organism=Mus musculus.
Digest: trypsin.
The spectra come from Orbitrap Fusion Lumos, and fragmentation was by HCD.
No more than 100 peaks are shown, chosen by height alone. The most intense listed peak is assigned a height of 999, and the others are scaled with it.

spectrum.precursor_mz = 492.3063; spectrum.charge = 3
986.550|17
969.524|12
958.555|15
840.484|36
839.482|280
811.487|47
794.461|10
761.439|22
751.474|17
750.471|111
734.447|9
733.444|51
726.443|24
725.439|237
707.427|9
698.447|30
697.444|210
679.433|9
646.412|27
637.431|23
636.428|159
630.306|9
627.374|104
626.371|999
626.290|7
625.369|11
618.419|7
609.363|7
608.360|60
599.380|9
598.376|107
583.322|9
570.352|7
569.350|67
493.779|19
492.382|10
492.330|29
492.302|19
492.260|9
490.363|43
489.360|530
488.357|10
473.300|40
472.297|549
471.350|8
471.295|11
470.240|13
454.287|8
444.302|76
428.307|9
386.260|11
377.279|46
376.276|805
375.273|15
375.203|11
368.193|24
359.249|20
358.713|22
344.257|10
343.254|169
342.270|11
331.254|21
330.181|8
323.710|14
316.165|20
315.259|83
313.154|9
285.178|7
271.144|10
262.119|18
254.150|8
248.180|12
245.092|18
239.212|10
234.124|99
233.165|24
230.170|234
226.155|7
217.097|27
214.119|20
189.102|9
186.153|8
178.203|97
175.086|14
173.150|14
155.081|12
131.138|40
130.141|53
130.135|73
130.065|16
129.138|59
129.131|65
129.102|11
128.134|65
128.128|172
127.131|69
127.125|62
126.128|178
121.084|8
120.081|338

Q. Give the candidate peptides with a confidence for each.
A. [TMT6plex]-IEPGVNFLK[TMT6plex] - near certain

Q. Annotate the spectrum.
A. F immonium at 120.08, F immonium iso1 at 121.08, tag reporter at 126.13, tag reporter at 127.13, tag reporter at 127.13, tag reporter at 128.13, tag reporter at 128.13, tag reporter at 129.13, tag reporter at 129.14, tag reporter at 130.14, tag reporter at 130.14, tag reporter at 131.14, internal-PG at 155.08, internal-VN at 214.12, intact tag at 230.17, internal-NF-CO at 234.12, internal-PGV at 254.15, internal-NF at 262.12, a1 at 315.26, b1 at 343.25, b1 iso1 at 344.26, y1-NH3 at 359.25, internal-PGVN at 368.19, internal-NFL at 375.20, y1 at 376.28, y1 iso1 at 377.28, a2 at 444.30, b2-H2O at 454.29, y2-H2O at 471.35, b2 at 472.30, b2 iso1 at 473.30, y2 at 489.36, y2 iso1 at 490.36, b3 at 569.35, b3 iso1 at 570.35, a4 at 598.38, a4 iso1 at 599.38, b4-H2O at 608.36, b4-H2O iso1 at 609.36, y3-H2O at 618.42, b4 at 626.37, b4 iso1 at 627.37, y3 at 636.43, y3 iso1 at 637.43, a5 at 697.44, a5 iso1 at 698.45, b5-H2O at 707.43, b5 at 725.44, b5 iso1 at 726.44, y4-NH3 at 733.44, y4-NH3 iso1 at 734.45, y4 at 750.47, y4 iso1 at 751.47, a6 at 811.49, b6 at 839.48, b6 iso1 at 840.48, a7 at 958.56, b7-NH3 at 969.52, b7 at 986.55